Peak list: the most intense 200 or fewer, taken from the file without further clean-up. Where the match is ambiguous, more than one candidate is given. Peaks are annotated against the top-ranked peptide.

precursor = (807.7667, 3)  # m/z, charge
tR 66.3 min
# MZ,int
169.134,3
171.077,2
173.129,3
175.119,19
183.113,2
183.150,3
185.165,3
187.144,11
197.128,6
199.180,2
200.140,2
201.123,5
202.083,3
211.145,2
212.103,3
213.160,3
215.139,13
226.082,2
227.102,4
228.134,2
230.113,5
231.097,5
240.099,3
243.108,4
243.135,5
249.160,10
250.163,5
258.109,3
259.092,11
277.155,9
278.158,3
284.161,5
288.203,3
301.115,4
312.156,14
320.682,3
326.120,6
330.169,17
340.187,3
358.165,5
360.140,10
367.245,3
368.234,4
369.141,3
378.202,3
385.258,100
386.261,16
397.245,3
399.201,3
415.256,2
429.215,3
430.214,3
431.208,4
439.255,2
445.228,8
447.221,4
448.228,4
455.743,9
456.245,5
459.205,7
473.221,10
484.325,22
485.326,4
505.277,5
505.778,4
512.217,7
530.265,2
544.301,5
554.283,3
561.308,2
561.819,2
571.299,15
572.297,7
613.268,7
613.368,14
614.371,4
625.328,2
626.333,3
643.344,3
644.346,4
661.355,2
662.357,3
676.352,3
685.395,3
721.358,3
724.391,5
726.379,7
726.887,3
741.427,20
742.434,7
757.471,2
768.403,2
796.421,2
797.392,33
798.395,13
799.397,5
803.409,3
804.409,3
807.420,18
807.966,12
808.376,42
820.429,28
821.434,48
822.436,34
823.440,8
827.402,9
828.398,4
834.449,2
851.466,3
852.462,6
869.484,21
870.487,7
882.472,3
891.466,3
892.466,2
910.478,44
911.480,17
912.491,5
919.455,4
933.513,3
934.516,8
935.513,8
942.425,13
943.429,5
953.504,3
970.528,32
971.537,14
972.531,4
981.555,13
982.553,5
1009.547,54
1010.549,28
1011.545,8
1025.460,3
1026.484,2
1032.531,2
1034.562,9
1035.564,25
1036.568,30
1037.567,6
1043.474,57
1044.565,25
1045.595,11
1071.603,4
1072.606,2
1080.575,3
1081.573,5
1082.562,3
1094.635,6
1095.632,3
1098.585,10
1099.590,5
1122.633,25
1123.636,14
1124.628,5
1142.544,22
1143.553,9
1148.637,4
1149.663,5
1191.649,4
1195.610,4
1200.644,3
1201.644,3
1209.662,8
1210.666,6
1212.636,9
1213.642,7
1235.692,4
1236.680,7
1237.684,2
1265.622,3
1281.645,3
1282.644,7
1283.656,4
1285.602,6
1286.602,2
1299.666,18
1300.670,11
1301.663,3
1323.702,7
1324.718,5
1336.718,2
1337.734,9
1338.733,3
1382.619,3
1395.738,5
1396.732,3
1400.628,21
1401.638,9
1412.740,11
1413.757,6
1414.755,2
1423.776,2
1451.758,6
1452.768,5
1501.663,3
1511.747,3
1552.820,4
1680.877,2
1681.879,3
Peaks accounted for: 385.258 [y3+]; 1009.547 [b8+]; 910.478 [b7+]; 797.392 [b6+]; 970.528 [y8+]; 1010.549 [b8+ 13C]; 1122.633 [b9+]; 484.325 [y4+]; 869.484 [y7+]; 741.427 [y6+]; 175.119 [y1+]; 1299.666 [y11+]; 911.480 [b7+ 13C]; 386.261 [y3+ 13C]; 571.299 [b4+]; 613.368 [y5+]; 1123.636 [b9+ 13C]; 971.537 [y8+ 13C]; 215.139 [internal EL-CO]; 981.555 [a8+]; 798.395 [b6+ 13C]; 1412.740 [y12+]; 1300.670 [y11+ 13C]; 1098.585 [y9+]; 1212.636 [y10+]; 455.743 [b7++]; 1209.662 [b10+]; 1011.545 [b8+ 13C2]; 870.487 [y7+ 13C]; 1282.644 [y11-NH3+]; 1323.702 [b11+]; 742.434 [y6+ 13C]; 726.379 [b12++]; 1213.642 [y10+ 13C]; 1094.635 [a9+]; 1451.758 [b12+]; 852.462 [y7-NH3+]; 197.128 [internal VP]; 1210.666 [b10+ 13C]; 1452.768 [b12+ 13C]; 1081.573 [y9-NH3+]; 982.553 [a8+ 13C]; 505.277 [b8++]; 201.123 [internal LS]; 724.391 [y6-NH3+]; 912.491 [b7+ 13C2]; 799.397 [b6+ 13C2]; 230.113 [internal QT]; 243.135 [internal EL]; 456.245 [b7++ 13C]; 1099.590 [y9+ 13C]; 1283.656 [y11-NH3+ 13C]; 1552.820 [b13+]; 227.102 [internal PE]; 368.234 [y3-NH3+]; 243.108 [internal NQ]; 1191.649 [b10-H2O+]; 485.326 [y4+ 13C]; 1195.610 [y10-NH3+]; 505.778 [b8++ 13C]; 614.371 [y5+ 13C]; 213.160 [internal LV]; 258.109 [internal QE]; 1281.645 [y11-H2O+]; 1301.663 [y11+ 13C2]; 367.245 [y3-H2O+]; 1095.632 [a9+ 13C]; 399.201 [b6++]; 340.187 [internal PEL]; 953.504 [y8-NH3+]; 851.466 [y7-H2O+]; 1080.575 [y9-H2O+]; 183.150 [internal PL-CO]; 202.083 [internal SN]; 173.129 [internal LS-CO]; 662.357 [b11++]; 288.203 [y2+]; 212.103 [internal QT-H2O]; 1681.879 [b14+ 13C]; 185.165 [internal LV-CO]; 726.887 [b12++ 13C]; 169.134 [internal VP-CO]; 240.099 [internal QE-H2O]; 1423.776 [a12+]; 211.145 [internal PL]; 1680.877 [b14+]; 183.113 [internal LS-H2O]; 439.255 [internal PELV]; 561.819 [b9++]; 768.403 [b13-NH3++]
Candidate: RLDWPELVLSNQTQQEVPLR [very high, 99%]
Matched intensity: 51%; Bond coverage: 15 of 19; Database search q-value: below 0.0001; Measured neutral mass: 2420.278 Da; Residues the ladder does not order: R1-W4, P5-E6
Another precursor seems to contribute: LYTSITIPTVFNSR [z=2] - 277.155 [b2+]; 378.202 [b3+]; 820.429 [y7+]; 933.513 [y8+]; 1034.562 [y9+]; 1236.680 [b11+]

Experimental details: Sampled organism(s): Maribacter sp. MAR_2009_72. The study asks how particle-associated Maribacter strains degrade laminarin without a canonical polysaccharide utilization locus. Maribacter sp. MAR_2009_72 was grown on limiting casamino acids alone or with added laminarin, glucose or galactose, in triplicate cultures, and whole-cell proteomes were compared. Sample details: strain: MAR_2009_72 (DSM 29384); material: cells; medium: HaHa_100V with 0.3 g/L casamino acids; treatment: galactose; dose: 2 g/L; time: harvest at OD600 0.25. Digestion was done with trypsin. The fragmentation method was HCD, and the measurements were made on Q Exactive HF.